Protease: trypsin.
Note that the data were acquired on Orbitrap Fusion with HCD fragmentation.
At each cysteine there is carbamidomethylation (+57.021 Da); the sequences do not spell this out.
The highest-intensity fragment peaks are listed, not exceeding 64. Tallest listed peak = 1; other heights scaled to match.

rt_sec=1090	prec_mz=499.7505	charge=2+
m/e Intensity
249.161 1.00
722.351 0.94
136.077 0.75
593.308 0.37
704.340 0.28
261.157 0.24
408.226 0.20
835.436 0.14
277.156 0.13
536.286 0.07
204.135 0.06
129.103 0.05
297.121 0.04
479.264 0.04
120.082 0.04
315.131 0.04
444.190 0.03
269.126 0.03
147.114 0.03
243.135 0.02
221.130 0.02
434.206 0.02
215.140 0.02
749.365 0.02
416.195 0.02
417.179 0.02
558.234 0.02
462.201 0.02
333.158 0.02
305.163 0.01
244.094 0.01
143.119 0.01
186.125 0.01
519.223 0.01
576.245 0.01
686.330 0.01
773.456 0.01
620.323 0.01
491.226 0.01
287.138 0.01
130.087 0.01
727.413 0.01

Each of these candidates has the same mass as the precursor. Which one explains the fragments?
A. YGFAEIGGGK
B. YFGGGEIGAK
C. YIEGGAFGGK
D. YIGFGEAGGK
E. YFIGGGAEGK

C.

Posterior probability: 99%
Peak assignments:
ion	m/z
y1	147.114
y2	204.135
y3	261.157
y4	408.226
y5	479.264
y6	536.286
y7	593.308
y8	722.351
y9	835.436
b2	277.156
y1-H2O	129.103
y1-NH3	130.087
y2-H2O	186.125
y8-H2O	704.340
a2	249.161
internal IE-CO	215.140
internal IE	243.135
internal EGG	244.094
internal EGGA	315.131
internal GGAF	333.158
immonium F	120.082
immonium Y	136.077